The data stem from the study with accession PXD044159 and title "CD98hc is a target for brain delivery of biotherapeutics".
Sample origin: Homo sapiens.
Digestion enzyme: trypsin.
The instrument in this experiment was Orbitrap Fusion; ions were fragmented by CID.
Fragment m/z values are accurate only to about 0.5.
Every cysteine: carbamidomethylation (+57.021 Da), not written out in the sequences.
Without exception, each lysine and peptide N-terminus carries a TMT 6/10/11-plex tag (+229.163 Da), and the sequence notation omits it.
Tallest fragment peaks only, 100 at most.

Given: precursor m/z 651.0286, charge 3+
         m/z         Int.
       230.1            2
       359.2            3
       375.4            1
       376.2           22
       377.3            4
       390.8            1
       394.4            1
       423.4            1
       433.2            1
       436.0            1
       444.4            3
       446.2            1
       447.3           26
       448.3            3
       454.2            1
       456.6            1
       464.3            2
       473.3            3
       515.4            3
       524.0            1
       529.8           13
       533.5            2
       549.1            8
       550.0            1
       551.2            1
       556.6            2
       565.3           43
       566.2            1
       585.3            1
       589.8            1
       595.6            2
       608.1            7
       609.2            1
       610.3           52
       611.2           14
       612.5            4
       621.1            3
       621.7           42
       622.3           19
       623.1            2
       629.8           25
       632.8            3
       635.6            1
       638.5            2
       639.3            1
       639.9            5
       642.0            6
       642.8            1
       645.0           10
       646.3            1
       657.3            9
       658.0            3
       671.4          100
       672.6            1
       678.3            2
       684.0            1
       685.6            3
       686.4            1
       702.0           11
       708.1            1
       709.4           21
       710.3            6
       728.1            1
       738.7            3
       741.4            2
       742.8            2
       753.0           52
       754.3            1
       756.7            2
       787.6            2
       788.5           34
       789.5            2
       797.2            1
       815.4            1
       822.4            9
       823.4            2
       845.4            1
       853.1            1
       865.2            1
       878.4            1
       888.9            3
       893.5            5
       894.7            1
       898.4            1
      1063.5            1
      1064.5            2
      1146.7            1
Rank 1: M(ox)GDTHTGLALVYAK
How sure: 0.99
Calculated monoisotopic mass: 1950.0650 Da | Precursor mass error: -0.5 ppm | Protein's organism: Homo sapiens | Residues whose order the peaks leave open: M1-D3, T4-G7
Annotated peaks:
y1 +K: 376.2
y2 +A: 447.3
y3 +Y: 610.3
y4 +V: 709.4
y5 +L: 822.4
y6 +A: 893.5
y11^2: 702.0
b3 +M(ox)GD: 549.1
b7^2: 473.3
b8^2 +L: 529.8
b9^2 +A: 565.3
b10^2 +L: 621.7
b11^2 +V: 671.4
b12^2 +Y: 753.0
b13^2 +A: 788.5
y1-NH3: 359.2
p-H2O^3: 645.0
y2+i: 448.3
b3+i: 550.0
y3+i: 611.2
y4+i: 710.3
y5+i: 823.4